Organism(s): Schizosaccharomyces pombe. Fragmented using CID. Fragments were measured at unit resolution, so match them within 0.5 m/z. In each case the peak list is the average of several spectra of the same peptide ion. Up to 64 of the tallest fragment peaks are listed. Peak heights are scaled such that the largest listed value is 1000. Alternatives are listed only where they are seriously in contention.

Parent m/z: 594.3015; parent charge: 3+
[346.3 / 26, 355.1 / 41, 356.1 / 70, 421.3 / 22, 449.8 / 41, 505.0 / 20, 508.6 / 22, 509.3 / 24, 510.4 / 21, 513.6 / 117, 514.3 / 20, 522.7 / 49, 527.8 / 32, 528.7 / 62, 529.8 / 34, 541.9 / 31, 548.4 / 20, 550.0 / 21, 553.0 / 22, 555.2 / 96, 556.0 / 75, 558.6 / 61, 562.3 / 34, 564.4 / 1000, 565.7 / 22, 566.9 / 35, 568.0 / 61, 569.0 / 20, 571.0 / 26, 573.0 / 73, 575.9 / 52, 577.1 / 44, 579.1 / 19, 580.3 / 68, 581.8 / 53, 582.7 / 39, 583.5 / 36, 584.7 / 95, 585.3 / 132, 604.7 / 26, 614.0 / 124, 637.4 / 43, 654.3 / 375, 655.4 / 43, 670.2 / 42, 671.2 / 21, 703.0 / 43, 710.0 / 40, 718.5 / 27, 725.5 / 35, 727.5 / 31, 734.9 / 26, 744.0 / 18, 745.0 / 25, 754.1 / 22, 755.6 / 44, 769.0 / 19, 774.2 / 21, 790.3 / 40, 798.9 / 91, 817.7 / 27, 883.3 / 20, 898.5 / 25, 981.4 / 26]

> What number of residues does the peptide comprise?
Length: 16 residues.

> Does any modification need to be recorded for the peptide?
Yes, this peptide has oxidation on M11.

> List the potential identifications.
AIEQLVTQGNM(+15.99)AYAQK
Confidence: 99%

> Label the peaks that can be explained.
346.3 is y3 | 509.3 is y4 | 513.6 is y9²⁺ | 555.2 is b5 | 564.4 is y10²⁺ | 580.3 is y5 | 614.0 is y11²⁺ | 654.3 is b6 | 655.4 is b6 M+1 | 798.9 is y14²⁺ | 898.5 is y8